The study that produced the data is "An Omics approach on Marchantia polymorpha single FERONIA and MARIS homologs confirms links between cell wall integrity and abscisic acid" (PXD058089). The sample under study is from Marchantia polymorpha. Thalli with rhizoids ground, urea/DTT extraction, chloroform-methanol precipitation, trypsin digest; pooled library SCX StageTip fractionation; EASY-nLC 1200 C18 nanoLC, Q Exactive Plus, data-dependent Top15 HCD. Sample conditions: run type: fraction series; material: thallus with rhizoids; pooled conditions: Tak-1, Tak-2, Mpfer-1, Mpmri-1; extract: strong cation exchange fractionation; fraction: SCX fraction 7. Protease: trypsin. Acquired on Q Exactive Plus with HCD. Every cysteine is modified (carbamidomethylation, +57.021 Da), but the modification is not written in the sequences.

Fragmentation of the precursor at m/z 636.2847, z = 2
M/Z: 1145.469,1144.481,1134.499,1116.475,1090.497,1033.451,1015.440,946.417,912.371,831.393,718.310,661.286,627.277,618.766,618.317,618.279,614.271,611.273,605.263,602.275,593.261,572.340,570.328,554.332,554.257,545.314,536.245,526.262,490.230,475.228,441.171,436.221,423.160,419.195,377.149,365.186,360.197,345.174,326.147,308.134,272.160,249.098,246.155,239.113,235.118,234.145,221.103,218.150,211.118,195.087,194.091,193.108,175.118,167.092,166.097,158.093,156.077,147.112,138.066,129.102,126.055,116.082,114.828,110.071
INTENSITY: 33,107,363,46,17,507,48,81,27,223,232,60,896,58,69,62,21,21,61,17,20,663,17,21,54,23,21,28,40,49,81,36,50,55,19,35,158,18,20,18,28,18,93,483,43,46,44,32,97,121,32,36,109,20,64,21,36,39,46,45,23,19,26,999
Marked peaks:
- 175.12: y1
- 246.16: y2
- 360.20: y3
- 475.23: y4
- 661.29: y6
- 718.31: y7
- 831.39: y8
- 946.42: y9
- 1033.45: y10
- 1134.50: y11
- 239.11: b2
- 326.15: b3
- 441.17: b4
- 554.26: b5
- 611.27: b6
- 912.37: b9
- 158.09: y1-NH3
- 1015.44: y10-H2O
- 1116.48: y11-H2O
- 221.10: b2-H2O
- 308.13: b3-H2O
- 423.16: b4-H2O
- 536.25: b5-H2O
- 593.26: b6-H2O
- 211.12: a2
- 526.26: a5
- 627.28: p-H2O²⁺
- 110.07: immonium H
Leading candidate: HTSDLGGEDNAR
Match probability: 0.99
Error: +0.8 ppm; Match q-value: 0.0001; Order taken from the database: G7-E8